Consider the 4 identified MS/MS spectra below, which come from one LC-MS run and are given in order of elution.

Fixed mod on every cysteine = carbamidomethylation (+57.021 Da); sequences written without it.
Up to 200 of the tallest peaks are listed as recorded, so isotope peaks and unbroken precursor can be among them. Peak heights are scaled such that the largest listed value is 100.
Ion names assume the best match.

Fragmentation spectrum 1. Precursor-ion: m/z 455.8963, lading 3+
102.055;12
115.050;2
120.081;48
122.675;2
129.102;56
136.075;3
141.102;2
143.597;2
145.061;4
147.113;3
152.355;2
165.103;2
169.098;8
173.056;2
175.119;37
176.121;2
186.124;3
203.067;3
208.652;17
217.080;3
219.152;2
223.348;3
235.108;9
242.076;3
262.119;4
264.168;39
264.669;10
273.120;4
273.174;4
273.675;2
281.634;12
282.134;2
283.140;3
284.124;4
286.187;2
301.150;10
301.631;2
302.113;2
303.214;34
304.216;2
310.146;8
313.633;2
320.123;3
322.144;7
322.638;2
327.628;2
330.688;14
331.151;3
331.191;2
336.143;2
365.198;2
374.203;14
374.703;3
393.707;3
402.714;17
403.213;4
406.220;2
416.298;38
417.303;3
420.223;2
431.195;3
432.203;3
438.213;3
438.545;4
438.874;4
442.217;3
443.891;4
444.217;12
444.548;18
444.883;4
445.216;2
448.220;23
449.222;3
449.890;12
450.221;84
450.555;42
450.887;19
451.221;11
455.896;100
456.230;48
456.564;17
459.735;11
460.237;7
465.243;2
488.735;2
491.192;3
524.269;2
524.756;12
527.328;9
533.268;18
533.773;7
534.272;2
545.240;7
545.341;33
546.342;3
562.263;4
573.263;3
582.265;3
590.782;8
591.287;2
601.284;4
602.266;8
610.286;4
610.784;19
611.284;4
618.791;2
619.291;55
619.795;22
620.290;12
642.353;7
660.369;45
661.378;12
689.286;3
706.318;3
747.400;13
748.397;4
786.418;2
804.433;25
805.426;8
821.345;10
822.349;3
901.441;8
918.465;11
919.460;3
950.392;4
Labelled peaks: 102.055 Imm-E, 120.081 Imm-F, 143.597 y2-NH3++, 145.061 GS internal, 169.098 b2-NH3, 173.056 GD internal, 175.119 y1, 176.121 y1 13C, 186.124 b2, 203.067 SD internal, 208.652 y3++, 262.119 FN internal, 264.168 y4-H2O++, 264.669 y4-H2O++ 13C, 273.120 b5-NH3++, 273.174 y4++, 273.675 y4++ 13C, 281.634 b5++, 282.134 b5++ 13C, 283.140 b3-H2O, 284.124 b3-NH3, 286.187 y2-NH3, 301.150 b3, 301.631 b6-NH3++, 303.214 y2, 304.216 y2 13C, 310.146 b6++, 320.123 GDF internal, 330.688 y5++, 331.191 y5++ 13C, 365.198 y6-H2O++, 374.203 y6++, 374.703 y6++ 13C, 393.707 y7-H2O++, 402.714 y7++, 403.213 y7++ 13C, 416.298 y3, 417.303 y3 13C, 420.223 a4, 431.195 b4-NH3, 448.220 b4, 449.222 b4 13C, 449.890 prec-H2O+++, 450.221 prec-NH3+++, 450.555 prec-NH3+++ 13C, 450.887 prec-NH3+++ 13C2, 451.221 prec-NH3+++ 13C3, 455.896 prec+++, 456.230 prec+++ 13C, 456.564 prec+++ 13C2, 459.735 y8++, 460.237 y8++ 13C, 524.269 y9-H2O++, 524.756 y9-NH3++, 527.328 y4-H2O, 533.268 y9++, 533.773 y9++ 13C, 534.272 y9++ 13C2, 545.240 b5-NH3, 545.341 y4, 546.342 y4 13C, 562.263 b5, 582.265 y10-NH3++, 590.782 y10++, 591.287 a6, 610.286 y11-H2O++, 610.784 y11-NH3++, 611.284 y11-NH3++ 13C, 619.291 b6, 620.290 b6 13C, 642.353 y5-H2O, 660.369 y5, 661.378 y5 13C, 689.286 b7-NH3, 706.318 b7, 747.400 y6, 748.397 y6 13C, 786.418 y7-H2O, 821.345 b8, 822.349 b8 13C, 901.441 y8-NH3, 918.465 y8, 950.392 b9
Best match: KGDFNGSDEIKR
Estimated probability: 99%
Competing matches: n/a

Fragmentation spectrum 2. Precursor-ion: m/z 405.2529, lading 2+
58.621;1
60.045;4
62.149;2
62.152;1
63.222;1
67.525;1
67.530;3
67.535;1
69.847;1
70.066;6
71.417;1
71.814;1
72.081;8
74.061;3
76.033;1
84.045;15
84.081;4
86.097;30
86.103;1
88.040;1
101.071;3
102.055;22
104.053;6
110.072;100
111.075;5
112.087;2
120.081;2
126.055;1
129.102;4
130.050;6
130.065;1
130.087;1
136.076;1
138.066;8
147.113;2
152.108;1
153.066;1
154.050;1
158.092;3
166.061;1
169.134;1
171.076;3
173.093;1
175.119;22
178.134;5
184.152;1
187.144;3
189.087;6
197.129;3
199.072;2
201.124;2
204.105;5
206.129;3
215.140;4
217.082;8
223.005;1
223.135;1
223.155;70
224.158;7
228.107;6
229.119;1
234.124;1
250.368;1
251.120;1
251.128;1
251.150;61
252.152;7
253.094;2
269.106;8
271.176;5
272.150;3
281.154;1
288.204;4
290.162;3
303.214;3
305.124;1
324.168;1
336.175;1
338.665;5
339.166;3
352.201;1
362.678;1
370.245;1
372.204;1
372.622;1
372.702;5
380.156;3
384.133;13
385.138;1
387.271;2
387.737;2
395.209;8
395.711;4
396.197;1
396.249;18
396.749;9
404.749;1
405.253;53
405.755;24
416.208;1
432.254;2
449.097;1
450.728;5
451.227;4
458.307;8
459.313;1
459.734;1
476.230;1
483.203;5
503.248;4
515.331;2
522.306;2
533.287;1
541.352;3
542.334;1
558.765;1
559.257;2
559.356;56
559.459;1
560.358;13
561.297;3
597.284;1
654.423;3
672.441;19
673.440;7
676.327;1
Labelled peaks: 72.081 Imm-V, 74.061 Imm-T, 86.097 Imm-L/I, 110.072 Imm-H, 111.075 Imm-H 13C, 112.087 Imm-R-NH3, 158.092 y1-NH3, 173.093 TA internal, 175.119 y1, 187.144 LT-CO internal, 197.129 LT-H2O internal, 215.140 LT internal, 223.155 a2, 224.158 a2 13C, 251.150 b2, 252.152 b2 13C, 271.176 y2-NH3, 288.204 y2, 352.201 b3, 370.245 y3-NH3, 387.271 y3, 396.249 prec-H2O++, 396.749 prec-H2O++ 13C, 405.253 prec++, 405.755 prec++ 13C, 458.307 y4, 459.313 y4 13C, 522.306 b5, 541.352 y5-H2O, 542.334 y5-NH3, 559.356 y5, 560.358 y5 13C, 654.423 y6-H2O, 672.441 y6, 673.440 y6 13C
Best match: HLTAVLR
Estimated probability: 99%
Competing matches: n/a
Likely also present: MHDVESELDEEKR (4+), giving 269.106 b2, 303.214 y2, 384.133 b3, 432.254 y3, 483.203 b4, 561.297 y4, 676.327 y5

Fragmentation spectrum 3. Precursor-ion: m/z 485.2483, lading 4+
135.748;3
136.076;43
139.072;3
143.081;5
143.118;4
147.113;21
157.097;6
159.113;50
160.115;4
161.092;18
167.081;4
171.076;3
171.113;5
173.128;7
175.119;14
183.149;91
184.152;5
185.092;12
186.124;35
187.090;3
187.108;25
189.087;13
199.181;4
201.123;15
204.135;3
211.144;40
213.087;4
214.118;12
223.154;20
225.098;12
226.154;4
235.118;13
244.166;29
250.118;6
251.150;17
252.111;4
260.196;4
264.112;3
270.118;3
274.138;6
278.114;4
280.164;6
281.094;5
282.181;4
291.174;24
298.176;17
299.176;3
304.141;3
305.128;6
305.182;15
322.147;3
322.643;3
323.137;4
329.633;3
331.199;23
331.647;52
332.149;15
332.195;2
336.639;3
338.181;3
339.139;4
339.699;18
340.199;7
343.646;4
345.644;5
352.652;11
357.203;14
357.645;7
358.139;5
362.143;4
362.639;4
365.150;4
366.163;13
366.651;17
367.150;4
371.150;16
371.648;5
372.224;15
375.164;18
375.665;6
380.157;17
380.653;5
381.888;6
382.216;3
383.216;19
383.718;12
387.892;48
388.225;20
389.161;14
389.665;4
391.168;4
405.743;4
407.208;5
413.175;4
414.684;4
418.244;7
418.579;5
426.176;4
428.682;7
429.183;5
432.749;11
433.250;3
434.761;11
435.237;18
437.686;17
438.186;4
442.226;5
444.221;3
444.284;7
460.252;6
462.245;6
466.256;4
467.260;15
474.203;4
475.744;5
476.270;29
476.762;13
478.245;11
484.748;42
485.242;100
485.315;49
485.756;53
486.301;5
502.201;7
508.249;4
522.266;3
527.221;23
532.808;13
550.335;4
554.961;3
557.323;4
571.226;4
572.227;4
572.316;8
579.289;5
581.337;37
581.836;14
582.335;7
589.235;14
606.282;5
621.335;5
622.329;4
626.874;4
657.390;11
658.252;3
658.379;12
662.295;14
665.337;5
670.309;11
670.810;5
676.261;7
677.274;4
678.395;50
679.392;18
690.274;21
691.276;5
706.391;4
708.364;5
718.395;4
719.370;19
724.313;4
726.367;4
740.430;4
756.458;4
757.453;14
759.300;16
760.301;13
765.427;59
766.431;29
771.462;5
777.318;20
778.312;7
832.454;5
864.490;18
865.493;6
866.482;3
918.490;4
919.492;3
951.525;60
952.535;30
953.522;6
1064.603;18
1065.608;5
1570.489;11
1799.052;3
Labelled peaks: 136.076 Imm-Y, 147.113 y1, 157.097 y3-H2O++, 159.113 SV-CO internal, 160.115 SV-CO internal 13C, 161.092 a2, 167.081 SP-H2O internal, 171.076 b2-H2O, 173.128 LS-CO internal, 183.149 PL-CO internal, 184.152 PL-CO internal 13C, 185.092 SP internal, 187.108 SV internal, 189.087 b2, 201.123 LS internal, 211.144 PL internal, 223.154 HL-CO internal, 225.098 SH internal, 226.154 y2-H2O, 235.118 PH internal, 244.166 y2, 250.118 NY-CO internal, 251.150 HL internal, 252.111 HN internal, 264.112 b5++, 274.138 SVS internal, 278.114 NY internal, 280.164 SPL-H2O internal, 291.174 y5++, 298.176 SPL internal, 331.199 y3, 336.639 b6-H2O++, 338.181 HLS internal, 339.139 SHN internal, 339.699 y6++, 340.199 y6++ 13C, 345.644 b6++, 380.157 b7-H2O++, 380.653 b7-NH3++, 383.216 y7++, 383.718 y7++ 13C, 387.892 y11+++, 388.225 y11+++ 13C, 389.161 b7++, 389.665 b7++ 13C, 413.175 b4, 428.682 b8-H2O++, 429.183 b8-H2O++ 13C, 432.749 y8++, 433.250 y8++ 13C, 435.237 SPHL internal, 437.686 b8++, 438.186 b8++ 13C, 444.284 y4, 467.260 y9-H2O++, 476.270 y9++, 502.201 SHNY internal, 527.221 b5, 532.808 y10++, 554.961 y15+++, 581.337 y5, 582.335 y5 13C, 670.309 b13-H2O++, 670.810 b13-H2O++ 13C, 678.395 y6, 679.392 y6 13C, 690.274 b6, 691.276 b6 13C, 706.391 y13++, 759.300 b7-H2O, 760.301 b7-H2O 13C, 765.427 y7, 766.431 y7 13C, 777.318 b7, 864.490 y8, 865.493 y8 13C, 951.525 y9, 952.535 y9 13C, 1064.603 y10, 1065.608 y10 13C
Best match: TSSHNYSPLSVSPHLSPK
Estimated probability: 99%
Competing matches: n/a

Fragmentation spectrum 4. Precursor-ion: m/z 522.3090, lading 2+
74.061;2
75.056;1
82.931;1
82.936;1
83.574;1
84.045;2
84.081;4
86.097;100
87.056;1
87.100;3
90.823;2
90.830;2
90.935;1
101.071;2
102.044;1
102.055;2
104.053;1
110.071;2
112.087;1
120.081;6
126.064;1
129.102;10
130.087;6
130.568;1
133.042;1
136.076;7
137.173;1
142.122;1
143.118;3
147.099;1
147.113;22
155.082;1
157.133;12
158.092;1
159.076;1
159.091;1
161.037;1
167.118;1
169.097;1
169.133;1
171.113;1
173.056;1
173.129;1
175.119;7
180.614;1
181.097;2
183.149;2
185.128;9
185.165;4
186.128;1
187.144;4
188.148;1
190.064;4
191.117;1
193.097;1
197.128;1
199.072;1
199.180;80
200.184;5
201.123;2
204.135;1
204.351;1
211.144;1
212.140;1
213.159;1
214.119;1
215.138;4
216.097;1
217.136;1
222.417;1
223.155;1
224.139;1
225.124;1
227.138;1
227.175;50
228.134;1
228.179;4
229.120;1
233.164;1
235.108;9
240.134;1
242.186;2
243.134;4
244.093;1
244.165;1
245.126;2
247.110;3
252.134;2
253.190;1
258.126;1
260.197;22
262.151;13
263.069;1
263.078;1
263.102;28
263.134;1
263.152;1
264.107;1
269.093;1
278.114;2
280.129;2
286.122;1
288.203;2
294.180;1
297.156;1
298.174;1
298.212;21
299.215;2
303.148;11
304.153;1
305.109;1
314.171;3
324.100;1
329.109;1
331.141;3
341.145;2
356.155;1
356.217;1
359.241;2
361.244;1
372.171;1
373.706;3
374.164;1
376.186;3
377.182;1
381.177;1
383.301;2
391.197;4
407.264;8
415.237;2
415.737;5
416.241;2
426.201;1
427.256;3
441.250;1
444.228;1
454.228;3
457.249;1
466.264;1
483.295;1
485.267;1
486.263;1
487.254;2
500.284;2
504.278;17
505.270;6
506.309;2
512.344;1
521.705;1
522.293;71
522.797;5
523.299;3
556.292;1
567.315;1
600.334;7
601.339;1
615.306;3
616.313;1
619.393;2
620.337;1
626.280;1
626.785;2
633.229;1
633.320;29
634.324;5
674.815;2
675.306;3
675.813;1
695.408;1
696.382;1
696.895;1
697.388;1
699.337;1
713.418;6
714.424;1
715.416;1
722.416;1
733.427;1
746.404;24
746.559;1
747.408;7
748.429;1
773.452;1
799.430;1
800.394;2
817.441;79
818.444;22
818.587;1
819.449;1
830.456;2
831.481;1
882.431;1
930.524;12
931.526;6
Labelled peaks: 84.045 Imm-E-H2O, 86.097 Imm-L/I, 87.100 Imm-L/I 13C, 102.055 Imm-E, 112.087 Imm-R-NH3, 157.133 LA-CO internal, 158.092 y1-NH3, 175.119 y1, 185.128 LA internal, 199.180 a2, 200.184 a2 13C, 215.138 IE-CO internal, 225.124 IE-H2O internal, 227.175 b2, 228.179 b2 13C, 243.134 IE internal, 245.126 y2-NH3, 262.151 y2, 298.212 b3, 299.215 b3 13C, 314.171 AIE internal, 356.217 IEL internal, 373.706 y6++, 374.164 y3-NH3, 391.197 y3, 427.256 LAIE internal, 457.249 y8-NH3++, 486.263 y4-H2O, 487.254 y4-NH3, 504.278 y4, 615.306 y5-H2O, 616.313 y5-H2O 13C, 633.320 y5, 634.324 y5 13C, 746.404 y6, 747.408 y6 13C, 799.430 y7-H2O, 817.441 y7, 818.444 y7 13C, 819.449 y7 13C2, 930.524 y8, 931.526 y8 13C
Best match: ILAIELESR
Estimated probability: 99%
Competing matches: n/a

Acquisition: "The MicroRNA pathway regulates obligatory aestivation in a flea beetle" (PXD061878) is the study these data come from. This sample is of Psylliodes chrysocephalus origin. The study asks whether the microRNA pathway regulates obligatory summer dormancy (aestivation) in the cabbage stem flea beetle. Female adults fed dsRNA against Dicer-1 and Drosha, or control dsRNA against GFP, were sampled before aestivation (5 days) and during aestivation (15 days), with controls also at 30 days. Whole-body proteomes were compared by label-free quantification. Digestion was done with trypsin. Data were collected with HCD fragmentation on Q Exactive.